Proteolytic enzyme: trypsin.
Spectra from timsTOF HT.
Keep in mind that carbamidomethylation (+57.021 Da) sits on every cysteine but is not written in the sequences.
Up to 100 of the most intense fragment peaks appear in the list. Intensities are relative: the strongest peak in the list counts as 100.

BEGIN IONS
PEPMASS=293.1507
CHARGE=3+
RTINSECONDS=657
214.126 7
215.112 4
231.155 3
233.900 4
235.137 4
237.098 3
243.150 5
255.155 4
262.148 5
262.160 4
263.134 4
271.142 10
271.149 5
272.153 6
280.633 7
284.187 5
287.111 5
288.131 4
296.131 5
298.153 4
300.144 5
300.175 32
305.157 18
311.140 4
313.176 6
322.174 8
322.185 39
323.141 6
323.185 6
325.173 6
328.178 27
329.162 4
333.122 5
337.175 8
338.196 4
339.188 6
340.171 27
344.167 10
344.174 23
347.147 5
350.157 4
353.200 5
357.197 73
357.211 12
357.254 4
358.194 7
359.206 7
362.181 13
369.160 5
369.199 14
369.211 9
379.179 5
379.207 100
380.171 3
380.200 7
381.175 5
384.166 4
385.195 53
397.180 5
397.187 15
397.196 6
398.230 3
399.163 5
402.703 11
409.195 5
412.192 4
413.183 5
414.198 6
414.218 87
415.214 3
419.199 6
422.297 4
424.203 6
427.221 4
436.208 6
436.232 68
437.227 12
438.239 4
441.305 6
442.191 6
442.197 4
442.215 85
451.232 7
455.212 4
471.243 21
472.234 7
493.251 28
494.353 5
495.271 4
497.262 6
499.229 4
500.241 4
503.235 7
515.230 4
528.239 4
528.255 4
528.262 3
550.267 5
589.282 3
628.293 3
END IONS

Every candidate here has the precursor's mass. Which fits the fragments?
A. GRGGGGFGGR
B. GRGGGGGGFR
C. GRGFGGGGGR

B, GRGGGGGGFR.

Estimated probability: 99%
Peak labels: {"214.126": "b2", "243.150": "a3", "271.149": "b3", "300.175": "a4", "305.157": "y2-NH3", "311.140": "b4-NH3", "322.185": "y2", "328.178": "b4", "357.197": "a5", "362.181": "y3-NH3", "379.207": "y3", "385.195": "b5", "414.218": "a6", "419.199": "y4-NH3", "424.203": "b6-H2O", "436.232": "y4", "442.215": "b6", "471.243": "a7", "493.251": "y5", "499.229": "b7", "550.267": "y6"}